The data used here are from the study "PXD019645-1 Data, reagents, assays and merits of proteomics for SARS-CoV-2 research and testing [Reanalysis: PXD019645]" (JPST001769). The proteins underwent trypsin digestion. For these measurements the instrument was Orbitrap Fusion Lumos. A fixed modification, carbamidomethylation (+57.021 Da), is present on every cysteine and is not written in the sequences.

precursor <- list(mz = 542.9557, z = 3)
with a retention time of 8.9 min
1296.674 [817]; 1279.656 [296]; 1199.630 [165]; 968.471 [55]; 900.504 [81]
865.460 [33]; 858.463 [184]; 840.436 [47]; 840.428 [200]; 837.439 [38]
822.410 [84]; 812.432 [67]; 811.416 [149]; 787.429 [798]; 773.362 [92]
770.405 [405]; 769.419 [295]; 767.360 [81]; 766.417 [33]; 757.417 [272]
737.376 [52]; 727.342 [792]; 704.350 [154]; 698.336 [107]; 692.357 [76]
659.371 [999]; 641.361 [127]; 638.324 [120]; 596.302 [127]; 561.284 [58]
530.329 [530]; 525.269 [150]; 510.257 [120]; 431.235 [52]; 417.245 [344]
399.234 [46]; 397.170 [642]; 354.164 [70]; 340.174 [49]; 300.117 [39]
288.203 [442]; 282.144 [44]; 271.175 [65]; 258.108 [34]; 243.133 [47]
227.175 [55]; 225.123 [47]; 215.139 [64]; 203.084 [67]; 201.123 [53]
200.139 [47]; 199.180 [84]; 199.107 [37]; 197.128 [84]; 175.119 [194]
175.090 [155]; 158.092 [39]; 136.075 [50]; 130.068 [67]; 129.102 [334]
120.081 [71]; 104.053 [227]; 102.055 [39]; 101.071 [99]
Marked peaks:
| m/z | ion |
|---|---|
| 175.119 | y1 +R |
| 288.203 | y2 +L |
| 417.245 | y3 +E |
| 530.329 | y4 +I |
| 659.371 | y5 +E |
| 787.429 | y6 +Q |
| 1199.630 | y10 |
| 1296.674 | y11 +P |
| 203.084 | b2 +MA |
| 727.342 | b7 |
| 840.428 | b8 +I |
| 158.092 | y1-NH3 |
| 271.175 | y2-NH3 |
| 399.234 | y3-H2O |
| 641.361 | y5-H2O |
| 769.419 | y6-H2O |
| 770.405 | y6-NH3 |
| 1279.656 | y11-NH3 |
| 822.410 | b8-H2O |
| 175.090 | a2 |
| 812.432 | a8 |
| 200.139 | int. AK |
| 215.139 | int. EI-CO |
| 225.123 | int. EI-H2O |
| 243.133 | int. EI |
| 258.108 | int. QE |
| 282.144 | int. PPS |
| 300.117 | int. PSD |
| 397.170 | int. PPSD |
| 510.257 | int. PPSDI |
| 101.071 | imm. Q |
| 102.055 | imm. E |
| 104.053 | imm. M |
Proposed peptides: {"MAKPPSDIQEIELR": 0.99}
Modified residues: none; Monoisotopic mass: 1625.8447 Da; Intensity explained: 74%; Backbone bonds with an ion: 10 of 13; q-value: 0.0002; Measured neutral mass: 1625.845 Da